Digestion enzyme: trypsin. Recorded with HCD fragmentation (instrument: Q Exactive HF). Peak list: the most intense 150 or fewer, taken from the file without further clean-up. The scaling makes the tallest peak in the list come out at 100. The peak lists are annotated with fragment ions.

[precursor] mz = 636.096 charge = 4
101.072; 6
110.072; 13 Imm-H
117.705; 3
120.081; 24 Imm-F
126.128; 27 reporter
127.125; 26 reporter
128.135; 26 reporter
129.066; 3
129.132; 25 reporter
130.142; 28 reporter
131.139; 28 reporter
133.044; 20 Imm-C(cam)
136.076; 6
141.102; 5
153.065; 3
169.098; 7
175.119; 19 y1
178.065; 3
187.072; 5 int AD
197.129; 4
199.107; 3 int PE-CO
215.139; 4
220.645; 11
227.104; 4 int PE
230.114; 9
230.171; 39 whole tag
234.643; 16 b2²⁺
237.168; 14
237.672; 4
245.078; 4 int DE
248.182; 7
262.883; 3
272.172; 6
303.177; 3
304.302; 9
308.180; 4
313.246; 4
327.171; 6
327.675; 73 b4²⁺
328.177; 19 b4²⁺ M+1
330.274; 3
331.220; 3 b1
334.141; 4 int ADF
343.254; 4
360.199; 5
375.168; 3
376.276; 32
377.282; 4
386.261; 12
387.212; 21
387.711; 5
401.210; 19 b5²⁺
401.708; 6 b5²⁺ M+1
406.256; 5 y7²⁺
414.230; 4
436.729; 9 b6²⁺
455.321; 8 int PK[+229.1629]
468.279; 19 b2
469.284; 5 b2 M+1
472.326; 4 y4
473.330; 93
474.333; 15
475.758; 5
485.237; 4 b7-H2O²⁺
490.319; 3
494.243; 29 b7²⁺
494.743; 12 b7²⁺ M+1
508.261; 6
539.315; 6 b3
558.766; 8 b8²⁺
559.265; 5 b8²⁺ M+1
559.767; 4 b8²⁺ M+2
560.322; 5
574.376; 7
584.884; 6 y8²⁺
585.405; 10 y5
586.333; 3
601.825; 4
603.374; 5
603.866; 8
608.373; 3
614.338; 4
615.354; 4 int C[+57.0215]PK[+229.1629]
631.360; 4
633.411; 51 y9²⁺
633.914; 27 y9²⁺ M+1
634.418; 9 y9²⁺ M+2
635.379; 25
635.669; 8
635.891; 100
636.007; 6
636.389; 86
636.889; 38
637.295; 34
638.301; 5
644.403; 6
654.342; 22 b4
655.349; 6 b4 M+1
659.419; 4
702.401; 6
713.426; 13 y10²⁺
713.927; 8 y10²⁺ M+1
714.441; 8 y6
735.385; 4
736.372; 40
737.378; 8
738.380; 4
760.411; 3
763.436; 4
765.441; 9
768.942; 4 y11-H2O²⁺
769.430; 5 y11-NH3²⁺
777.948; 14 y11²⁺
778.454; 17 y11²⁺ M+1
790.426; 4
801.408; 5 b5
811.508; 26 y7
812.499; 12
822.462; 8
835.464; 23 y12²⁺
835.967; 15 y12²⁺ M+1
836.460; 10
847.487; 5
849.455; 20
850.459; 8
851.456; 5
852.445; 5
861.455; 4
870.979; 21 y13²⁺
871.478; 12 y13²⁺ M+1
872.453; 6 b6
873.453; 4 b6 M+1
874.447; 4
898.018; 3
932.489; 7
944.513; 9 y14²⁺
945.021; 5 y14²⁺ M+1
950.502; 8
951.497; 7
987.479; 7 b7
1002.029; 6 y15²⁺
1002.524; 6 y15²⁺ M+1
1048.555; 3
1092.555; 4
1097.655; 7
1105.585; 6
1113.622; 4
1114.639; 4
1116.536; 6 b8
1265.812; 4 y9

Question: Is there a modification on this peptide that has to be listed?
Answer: Yes, specifically a TMT 6/10/11-plex tag on the N-terminus, carbamidomethylation on C9 and a TMT 6/10/11-plex tag on K11.

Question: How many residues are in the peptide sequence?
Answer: 18 residues long.

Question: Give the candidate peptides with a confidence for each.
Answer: [+229.1629]-THADFADEC[+57.0215]PK[+229.1629]PELLAIR
Reliability: 99%